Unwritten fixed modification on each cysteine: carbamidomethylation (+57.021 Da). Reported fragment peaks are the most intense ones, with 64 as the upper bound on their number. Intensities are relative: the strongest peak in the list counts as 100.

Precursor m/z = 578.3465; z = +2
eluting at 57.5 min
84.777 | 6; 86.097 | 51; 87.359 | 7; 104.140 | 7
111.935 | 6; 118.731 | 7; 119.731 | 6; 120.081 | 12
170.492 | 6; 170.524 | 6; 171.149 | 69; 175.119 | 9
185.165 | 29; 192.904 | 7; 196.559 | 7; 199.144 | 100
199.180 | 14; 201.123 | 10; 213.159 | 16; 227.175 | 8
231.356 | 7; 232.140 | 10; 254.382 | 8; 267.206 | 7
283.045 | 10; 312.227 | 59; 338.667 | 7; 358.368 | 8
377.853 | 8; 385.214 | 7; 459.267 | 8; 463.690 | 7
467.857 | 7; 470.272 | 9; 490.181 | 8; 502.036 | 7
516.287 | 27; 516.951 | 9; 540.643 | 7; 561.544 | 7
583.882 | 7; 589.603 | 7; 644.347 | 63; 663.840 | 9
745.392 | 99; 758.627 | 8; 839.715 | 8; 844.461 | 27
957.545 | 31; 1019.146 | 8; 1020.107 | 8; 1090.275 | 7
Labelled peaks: 175.12 = y1, 232.14 = y2, 459.27 = y5, 516.29 = y6, 644.35 = y8, 745.39 = y9, 844.46 = y10, 957.55 = y11, 199.14 = b2, 312.23 = b3, 385.21 = y4-NH3, 470.27 = y11-H2O^2+, 171.15 = a2, 185.17 = internal VL-CO, 201.12 = internal VT, 213.16 = internal VL, 86.10 = imm. L/I
Proposed peptide: VVLVTGAGGGIGR (near certain)
Modifications: none
Monoisotopic mass: 1154.6772 Da
Mass error: +1.1 ppm
Share of listed intensity explained: 70%
Protein's organism: Sparus aurata
Residues the ladder does not order: G6-A7, G9-I11

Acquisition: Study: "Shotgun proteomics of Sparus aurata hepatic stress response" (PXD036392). Source species: Sparus aurata. The sample: material: liver; trial: overcrowding; time: 54 days. Protease used: trypsin. Recorded on Q Exactive.